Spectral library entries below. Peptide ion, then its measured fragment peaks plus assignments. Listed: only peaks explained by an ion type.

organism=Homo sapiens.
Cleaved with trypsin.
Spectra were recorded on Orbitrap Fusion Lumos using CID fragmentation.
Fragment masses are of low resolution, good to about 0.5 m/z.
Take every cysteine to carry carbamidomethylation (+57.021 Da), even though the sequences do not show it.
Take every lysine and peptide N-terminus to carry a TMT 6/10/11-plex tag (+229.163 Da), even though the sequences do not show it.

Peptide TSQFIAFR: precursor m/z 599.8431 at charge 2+
1) 305.11   170 "y2-NH3"
2) 331.21   137 "b1"
3) 489.37   301 "y4-NH3"
4) 546.33   257 "b3"
5) 590.79   673 "parent-H2O 2+"
6) 693.31   709 "b4"
7) 781.39   143 "y6"
8) 806.40   763 "b5"
9) 868.41   493 "y7"
10) 877.49   1000 "b6"
11) 1024.58   594 "b7"
Reliability: confident, 99%